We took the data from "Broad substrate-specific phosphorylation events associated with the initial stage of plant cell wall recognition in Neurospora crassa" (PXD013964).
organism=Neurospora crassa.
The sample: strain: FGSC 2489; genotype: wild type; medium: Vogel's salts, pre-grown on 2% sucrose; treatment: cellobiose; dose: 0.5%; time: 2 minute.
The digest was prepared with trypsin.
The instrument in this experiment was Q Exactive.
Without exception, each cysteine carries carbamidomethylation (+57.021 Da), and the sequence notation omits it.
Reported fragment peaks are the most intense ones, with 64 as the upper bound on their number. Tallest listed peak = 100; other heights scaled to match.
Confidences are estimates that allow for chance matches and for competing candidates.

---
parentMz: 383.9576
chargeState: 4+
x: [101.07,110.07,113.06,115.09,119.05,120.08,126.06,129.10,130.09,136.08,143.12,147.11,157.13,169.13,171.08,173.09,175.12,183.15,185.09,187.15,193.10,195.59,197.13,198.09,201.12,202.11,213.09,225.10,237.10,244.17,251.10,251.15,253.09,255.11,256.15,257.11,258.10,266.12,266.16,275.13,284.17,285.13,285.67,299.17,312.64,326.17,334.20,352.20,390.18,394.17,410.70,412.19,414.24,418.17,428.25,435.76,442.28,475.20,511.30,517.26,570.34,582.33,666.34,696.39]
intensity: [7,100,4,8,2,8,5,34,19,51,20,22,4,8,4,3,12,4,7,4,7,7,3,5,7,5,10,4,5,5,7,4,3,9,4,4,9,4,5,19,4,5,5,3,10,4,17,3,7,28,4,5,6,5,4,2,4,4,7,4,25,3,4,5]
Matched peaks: [(147.11, "y1"), (582.33, "y5"), (266.16, "y7+++"), (275.13, "b2"), (412.19, "b3"), (312.64, "b5++"), (129.10, "y1-H2O"), (130.09, "y1-NH3"), (428.25, "y4-NH3"), (257.11, "b2-H2O"), (394.17, "b3-H2O"), (410.70, "b7-H2O++"), (299.17, "internal QGI"), (326.17, "internal PDI"), (101.07, "Q immonium"), (110.07, "H immonium")]
Sequence: HHHPDITLHQGIK
How sure: confident, 99%
Other candidates: none found
Molecular formula: C68H105N23O18; Theoretical neutral mass: 1531.8008 Da; Precursor mass error: +0.3 ppm; Bonds covered: 6 of 12; From protein: Probable proteasome subunit beta type-4 (pcb-4, Q9P6U7); Organism: Neurospora crassa; Precursor neutral mass: 1531.801 Da